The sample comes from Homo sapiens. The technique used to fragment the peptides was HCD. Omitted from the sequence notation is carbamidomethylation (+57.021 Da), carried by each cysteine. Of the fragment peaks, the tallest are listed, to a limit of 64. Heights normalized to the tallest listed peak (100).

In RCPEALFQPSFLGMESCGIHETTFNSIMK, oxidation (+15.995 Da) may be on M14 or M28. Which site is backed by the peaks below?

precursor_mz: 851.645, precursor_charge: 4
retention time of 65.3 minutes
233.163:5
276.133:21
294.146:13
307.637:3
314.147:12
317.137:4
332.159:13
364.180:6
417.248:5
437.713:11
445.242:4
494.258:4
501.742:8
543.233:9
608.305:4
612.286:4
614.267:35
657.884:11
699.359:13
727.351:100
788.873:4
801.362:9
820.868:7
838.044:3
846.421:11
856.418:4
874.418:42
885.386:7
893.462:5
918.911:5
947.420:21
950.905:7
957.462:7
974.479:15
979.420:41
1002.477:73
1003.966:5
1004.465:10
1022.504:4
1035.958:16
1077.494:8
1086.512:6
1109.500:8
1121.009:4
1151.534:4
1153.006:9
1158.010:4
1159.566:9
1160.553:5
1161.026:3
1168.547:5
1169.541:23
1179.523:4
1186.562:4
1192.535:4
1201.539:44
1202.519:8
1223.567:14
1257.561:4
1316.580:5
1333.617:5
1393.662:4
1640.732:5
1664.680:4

y2 at 294.146, y8 at 957.462 and y10 at 1223.567 can be matched with the modification on M28, but not with it on M14. Localized to M28: RCPEALFQPSFLGMESCGIHETTFNSIM(+15.99)K.

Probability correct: 99%
Peak identities: y2 (294.15), y4 (494.26), y5 (608.31), y7 (856.42), y8 (957.46), y9 (1086.51), y10 (1223.57), y10 2+ (612.29), y12 (1393.66), y14 (1640.73), y14 2+ (820.87), y15 2+ (885.39), y16 2+ (950.91), y17 2+ (979.42), y18 2+ (1035.96), y19 2+ (1109.50), y20 2+ (1153.01), y21 2+ (1201.54), y21 3+ (801.36), b2 (317.14), b4 (543.23), b5 (614.27), b5 2+ (307.64), b6 (727.35), b6 2+ (364.18), b7 (874.42), b7 2+ (437.71), b8 (1002.48), b8 2+ (501.74), b10 (1186.56), b11 (1333.62), y8-CH4SO (893.46), y9-CH4SO (1022.50), y10-CH4SO (1159.57), y14-CH4SO 2+ (788.87), y16-CH4SO 2+ (918.91), y17-CH4SO 2+ (947.42), y18-CH4SO 2+ (1003.97), y19-CH4SO 2+ (1077.49), y20-CH4SO 2+ (1121.01), y21-H2O 2+ (1192.54), b10-H2O (1168.55), b10-NH3 (1169.54), b23-NH3 2+ (1316.58), a6 (699.36), a7 (846.42), a8 (974.48), int. FQ (276.13), int. PSF-H2O (314.15), int. PSF (332.16), int. PSFL (445.24), y18-CH4SO 2+ iso1 (1004.47)